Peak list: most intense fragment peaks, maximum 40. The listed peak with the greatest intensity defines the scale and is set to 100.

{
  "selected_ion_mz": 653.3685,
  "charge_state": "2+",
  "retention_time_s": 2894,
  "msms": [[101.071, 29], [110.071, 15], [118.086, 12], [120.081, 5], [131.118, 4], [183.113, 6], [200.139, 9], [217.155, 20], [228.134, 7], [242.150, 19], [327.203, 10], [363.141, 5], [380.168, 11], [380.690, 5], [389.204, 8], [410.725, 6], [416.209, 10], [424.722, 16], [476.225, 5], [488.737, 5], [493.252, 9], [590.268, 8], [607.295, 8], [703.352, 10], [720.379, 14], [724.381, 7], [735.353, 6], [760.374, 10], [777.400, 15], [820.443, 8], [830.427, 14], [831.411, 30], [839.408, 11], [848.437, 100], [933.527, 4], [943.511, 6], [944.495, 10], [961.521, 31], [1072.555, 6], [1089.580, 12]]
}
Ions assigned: y1 +V at 118.086, y2 +V at 217.155, b3 +QNH at 380.168, b4 +I at 493.252, b5 +N at 607.295, b6 +L at 720.379, b7 +G at 777.400, b7(2+) at 389.204, b8 +A at 848.437, b8(2+) at 424.722, b9 +I at 961.521, b10 +Q at 1089.580, y3-H2O at 327.203, b3-NH3 at 363.141, b4-NH3 at 476.225, b5-NH3 at 590.268, b6-NH3 at 703.352, b7-NH3 at 760.374, b7-NH3(2+) at 380.690, b8-H2O at 830.427, b8-NH3 at 831.411, b8-NH3(2+) at 416.209, b9-H2O at 943.511, b9-NH3 at 944.495, b10-NH3 at 1072.555, a1 at 101.071, a8 at 820.443, a9 at 933.527, int(IN-CO) at 200.139, int(IN) at 228.134, int(IQ) at 242.150, imm. H at 110.071
Peptide: QNHINLGAIQVV (prob. 99%)
Modified residues: none
Monoisotopic mass: 1304.7201 Da
Mass error: +1.8 ppm
Backbone bonds with an ion: 9 of 11
Termini: one end was not made by the enzyme

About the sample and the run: Protease used: trypsin. The technique used to fragment the peptides was HCD.